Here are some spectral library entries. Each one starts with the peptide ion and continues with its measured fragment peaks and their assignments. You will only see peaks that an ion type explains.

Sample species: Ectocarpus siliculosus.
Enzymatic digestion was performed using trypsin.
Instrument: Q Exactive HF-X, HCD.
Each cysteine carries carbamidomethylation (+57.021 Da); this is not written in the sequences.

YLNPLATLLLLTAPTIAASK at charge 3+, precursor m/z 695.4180
#1 147.113	5 [y1]
#2 187.144	5 [int(TL-CO)]
#3 197.128	9 [int(TL-H2O)]
#4 199.108	5 [int(PT)]
#5 199.181	8 [int(LL-CO)]
#6 211.144	5 [int(PL)]
#7 215.139	5 [int(TL)]
#8 227.176	9 [int(LL)]
#9 234.145	6 [y2]
#10 249.160	49 [a2]
#11 277.154	28 [b2]
#12 282.181	8 [int(PLA)]
#13 294.181	6 [int(PTI-H2O)]
#14 305.182	11 [y3]
#15 310.212	8 [int(TLL-H2O)]
#16 312.190	4 [int(PTI)]
#17 325.190	8 [int(LNP)]
#18 328.222	5 [int(TLL)]
#19 344.205	16 [y7++]
#20 376.220	19 [y4]
#21 383.229	15 [int(PLAT)]
#22 391.198	14 [b3]
#23 396.223	4 [int(NPLA)]
#24 454.265	9 [int(PTIAA)]
#25 489.304	8 [y5]
#26 496.314	7 [int(PLATL)]
#27 590.351	8 [y6]
#28 609.401	11 [int(PLATLL)]
#29 669.395	7 [y7-H2O]
#30 672.370	5 [b6]
#31 687.403	100 [y7]
#32 755.406	11 [b7-H2O]
#33 758.440	41 [y8]
#34 773.418	12 [b7]
#35 841.472	5 [y9-H2O]
#36 859.488	77 [y9]
#37 868.493	16 [b8-H2O]
#38 886.502	26 [b8]
#39 954.563	9 [y10-H2O]
#40 972.572	34 [y10]
#41 981.577	8 [b9-H2O]
#42 999.587	20 [b9]
#43 1067.651	6 [y11-H2O]
#44 1085.656	14 [y11]
#45 1112.681	5 [b10]
#46 1198.732	4 [y12]
Chance of being right: 0.99

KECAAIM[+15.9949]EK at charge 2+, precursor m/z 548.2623
#1 84.044	2 [imm. E-H2O]
#2 84.082	72 [imm. K-NH3]
#3 86.097	5 [imm. L/I]
#4 101.108	10 [a1]
#5 102.056	8 [imm. E]
#6 129.103	100 [y1-H2O]
#7 130.087	12 [y1-NH3]
#8 147.113	24 [y1]
#9 240.134	23 [b2-H2O]
#10 241.116	5 [b2-NH3]
#11 258.146	17 [b2]
#12 276.156	11 [y2]
#13 303.113	5 [int(CAA)]
#14 359.194	8 [y3-CH4SO]
#15 418.170	3 [b3]
#16 423.190	14 [y3]
#17 432.152	4 [int(ECAA)]
#18 516.263	56 [prec-CH4SO++]
#19 536.277	7 [y4]
#20 539.250	5 [prec-H2O++]
#21 539.750	16 [prec-NH3++]
#22 560.248	6 [b5]
#23 607.315	7 [y5]
#24 614.347	5 [y6-CH4SO]
#25 645.340	5 [a6]
#26 673.334	9 [b6]
#27 678.350	8 [y6]
#28 756.375	4 [b7-CH4SO]
#29 774.383	13 [y7-CH4SO]
#30 838.381	18 [y7]
#31 885.412	5 [b8-CH4SO]
#32 903.425	15 [y8-CH4SO]
#33 949.419	4 [b8]
#34 967.423	15 [y8]
Chance of being right: 0.99